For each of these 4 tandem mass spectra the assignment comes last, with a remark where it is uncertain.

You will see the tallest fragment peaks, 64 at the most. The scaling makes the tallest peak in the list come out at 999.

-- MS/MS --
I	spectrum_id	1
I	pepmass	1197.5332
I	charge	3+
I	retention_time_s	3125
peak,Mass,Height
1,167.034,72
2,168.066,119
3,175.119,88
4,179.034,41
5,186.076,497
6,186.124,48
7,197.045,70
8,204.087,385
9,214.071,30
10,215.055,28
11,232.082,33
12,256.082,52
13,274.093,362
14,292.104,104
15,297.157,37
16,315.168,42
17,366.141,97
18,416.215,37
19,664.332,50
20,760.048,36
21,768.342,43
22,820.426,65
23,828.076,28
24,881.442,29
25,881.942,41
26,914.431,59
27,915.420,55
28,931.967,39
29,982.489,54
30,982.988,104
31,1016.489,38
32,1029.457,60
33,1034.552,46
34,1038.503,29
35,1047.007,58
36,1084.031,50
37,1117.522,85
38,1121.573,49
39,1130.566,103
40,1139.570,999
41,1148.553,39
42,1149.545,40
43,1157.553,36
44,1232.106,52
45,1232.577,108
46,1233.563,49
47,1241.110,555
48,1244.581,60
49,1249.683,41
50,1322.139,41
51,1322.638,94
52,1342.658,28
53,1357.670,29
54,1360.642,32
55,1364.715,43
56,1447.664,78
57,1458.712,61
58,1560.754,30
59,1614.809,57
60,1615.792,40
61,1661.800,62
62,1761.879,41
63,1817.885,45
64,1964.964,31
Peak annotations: 168.066 = HexNAc-2H2O oxonium | 175.119 = y1+ | 186.076 = HexNAc-H2O oxonium | 186.124 = b2+ | 204.087 = HexNAc oxonium | 274.093 = NeuAc-H2O oxonium | 292.104 = NeuAc oxonium | 297.157 = b3-H2O+ | 315.168 = b3+ | 366.141 = HexHexNAc oxonium | 416.215 = b4+ | 664.332 = b6+ | 760.048 = Y0+++ | 820.426 = b8+ | 881.442 = y16++ | 881.942 = y16++ iso1 | 914.431 = y8+ | 931.967 = y17++ | 982.489 = y18++ | 982.988 = y18++ iso1 | 1029.457 = y9+ | 1034.552 = b10+ | 1038.503 = y19-NH3++ | 1047.007 = y19++ | 1121.573 = b11+ | 1139.570 = Y0++ | 1157.553 = y10+ | 1241.110 = Y1++ | 1244.581 = y11+ | 1249.683 = b12+ | 1357.670 = y12+ | 1364.715 = b13+ | 1458.712 = y13+ | 1614.809 = y15+ | 1761.879 = y16+
What it could be:
- GKETTFGVTLSKDTTFSSTDR + O-linked sugar of composition HexNAc2Hex2NeuAc2 (+1312.455 Da) (site open) (90%)

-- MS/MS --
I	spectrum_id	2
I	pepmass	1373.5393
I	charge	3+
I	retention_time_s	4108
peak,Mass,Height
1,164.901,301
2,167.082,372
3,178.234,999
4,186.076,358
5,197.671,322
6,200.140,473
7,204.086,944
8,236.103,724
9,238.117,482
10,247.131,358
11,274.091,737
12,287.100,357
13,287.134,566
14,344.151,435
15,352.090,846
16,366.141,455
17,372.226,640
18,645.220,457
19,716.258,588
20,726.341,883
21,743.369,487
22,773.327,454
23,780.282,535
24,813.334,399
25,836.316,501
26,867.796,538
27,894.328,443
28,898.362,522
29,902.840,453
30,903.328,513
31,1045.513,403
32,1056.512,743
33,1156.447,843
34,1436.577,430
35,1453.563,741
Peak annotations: none
What it could be: unassigned

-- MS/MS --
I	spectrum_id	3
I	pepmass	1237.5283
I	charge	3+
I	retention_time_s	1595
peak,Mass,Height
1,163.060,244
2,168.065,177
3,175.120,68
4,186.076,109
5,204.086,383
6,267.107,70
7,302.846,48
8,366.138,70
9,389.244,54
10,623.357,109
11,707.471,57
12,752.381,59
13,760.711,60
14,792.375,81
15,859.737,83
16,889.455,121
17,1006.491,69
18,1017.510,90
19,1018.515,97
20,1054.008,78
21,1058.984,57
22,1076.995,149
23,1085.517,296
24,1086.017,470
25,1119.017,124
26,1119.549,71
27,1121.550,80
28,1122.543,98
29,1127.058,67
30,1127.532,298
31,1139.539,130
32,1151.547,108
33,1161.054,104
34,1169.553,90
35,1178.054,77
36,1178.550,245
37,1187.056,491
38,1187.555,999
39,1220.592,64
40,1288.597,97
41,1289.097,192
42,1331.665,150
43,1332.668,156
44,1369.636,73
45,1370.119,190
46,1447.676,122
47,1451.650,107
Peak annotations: 168.065 = HexNAc-2H2O oxonium | 175.120 = y1+ | 186.076 = HexNAc-H2O oxonium | 204.086 = HexNAc oxonium | 267.107 = b2+ | 366.138 = HexHexNAc oxonium | 389.244 = y3+ | 623.357 = y5+ | 752.381 = y6+ | 889.455 = y7+ | 1017.510 = y8+ | 1018.515 = y8+ iso1 | 1085.517 = Y0++ | 1086.017 = Y0++ iso1 | 1187.056 = Y1++ | 1187.555 = Y1++ iso1 | 1288.597 = Y2++ | 1289.097 = Y2++ iso1 | 1331.665 = y11+ | 1332.668 = y11+ iso1 | 1369.636 = Y3++
What it could be:
- HEN(HexNAc2Hex7)NTKDNSIQHEFSLTR (90%)
Mods: an N-glycan of composition HexNAc2Hex7 on N3 | Bond coverage: 8 of 17 | Order taken from the database: H1-E2, N3-D7, N8-I10, F14-S15, L16-T17

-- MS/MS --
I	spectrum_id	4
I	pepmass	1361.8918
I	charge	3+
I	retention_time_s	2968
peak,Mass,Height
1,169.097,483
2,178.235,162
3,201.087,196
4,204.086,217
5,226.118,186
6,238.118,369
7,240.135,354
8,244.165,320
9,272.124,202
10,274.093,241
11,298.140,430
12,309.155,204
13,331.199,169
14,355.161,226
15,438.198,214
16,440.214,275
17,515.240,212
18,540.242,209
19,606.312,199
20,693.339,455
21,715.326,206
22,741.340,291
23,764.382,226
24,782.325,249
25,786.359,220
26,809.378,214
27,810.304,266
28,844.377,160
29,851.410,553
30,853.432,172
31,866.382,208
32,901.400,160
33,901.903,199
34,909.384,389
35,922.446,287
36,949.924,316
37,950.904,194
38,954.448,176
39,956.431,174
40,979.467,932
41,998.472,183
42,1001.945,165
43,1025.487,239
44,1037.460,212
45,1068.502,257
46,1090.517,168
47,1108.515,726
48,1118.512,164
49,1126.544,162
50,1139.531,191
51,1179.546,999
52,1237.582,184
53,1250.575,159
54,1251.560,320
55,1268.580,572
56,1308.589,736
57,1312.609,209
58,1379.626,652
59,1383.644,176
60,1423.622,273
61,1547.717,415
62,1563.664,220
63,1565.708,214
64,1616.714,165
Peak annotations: none
What it could be: not identified

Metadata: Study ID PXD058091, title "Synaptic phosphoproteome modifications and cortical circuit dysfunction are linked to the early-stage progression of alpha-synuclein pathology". The specimen is from Mus musculus. Enzyme: trypsin. Instrument: Orbitrap Fusion Lumos (fragmentation by HCD).